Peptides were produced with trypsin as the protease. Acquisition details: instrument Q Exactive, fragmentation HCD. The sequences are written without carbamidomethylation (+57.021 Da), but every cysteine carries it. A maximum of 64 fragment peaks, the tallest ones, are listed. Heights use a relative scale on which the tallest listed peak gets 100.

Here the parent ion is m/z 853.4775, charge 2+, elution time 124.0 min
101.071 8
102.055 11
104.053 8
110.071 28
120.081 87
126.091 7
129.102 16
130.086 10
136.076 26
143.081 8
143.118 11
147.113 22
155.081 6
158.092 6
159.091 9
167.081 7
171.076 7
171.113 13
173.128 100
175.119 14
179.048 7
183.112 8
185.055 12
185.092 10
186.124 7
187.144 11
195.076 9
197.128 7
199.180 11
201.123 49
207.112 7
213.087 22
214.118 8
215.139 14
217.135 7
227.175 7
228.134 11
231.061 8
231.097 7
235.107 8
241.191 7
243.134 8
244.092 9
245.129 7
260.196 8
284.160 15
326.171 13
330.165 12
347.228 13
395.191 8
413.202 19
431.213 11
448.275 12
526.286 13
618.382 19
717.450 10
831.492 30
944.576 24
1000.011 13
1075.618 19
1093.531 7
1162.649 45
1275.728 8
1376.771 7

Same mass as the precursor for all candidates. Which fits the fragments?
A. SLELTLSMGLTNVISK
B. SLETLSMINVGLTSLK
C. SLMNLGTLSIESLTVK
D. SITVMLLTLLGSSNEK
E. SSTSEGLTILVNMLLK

Candidate B. b and y ions that find a matching peak: 7 for A, 15 for B, 3 for C, 2 for D and 2 for E.

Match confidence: secure, 99%
Explained peaks:
m/z 102.06: immonium E
m/z 104.05: immonium M
m/z 129.10: y1-H2O
m/z 130.09: y1-NH3
m/z 143.12: internal GL-CO
m/z 147.11: y1
m/z 171.11: internal GL
m/z 173.13: a2
m/z 183.11: b2-H2O
m/z 186.12: internal NV-CO
m/z 187.14: internal TL-CO
m/z 197.13: internal TL-H2O
m/z 201.12: b2
m/z 213.09: internal ET-H2O
m/z 214.12: internal NV
m/z 215.14: internal TL
m/z 217.14: internal MI-CO
m/z 228.13: internal IN
m/z 231.10: internal ET
m/z 243.13: internal LE
m/z 245.13: internal MI
m/z 260.20: y2
m/z 330.17: b3
m/z 347.23: y3
m/z 413.20: b4-H2O
m/z 431.21: b4
m/z 448.28: y4
m/z 526.29: b5-H2O
m/z 618.38: y6
m/z 717.45: y7
m/z 831.49: y8
m/z 944.58: y9
m/z 1075.62: y10
m/z 1162.65: y11
m/z 1275.73: y12
m/z 1376.77: y13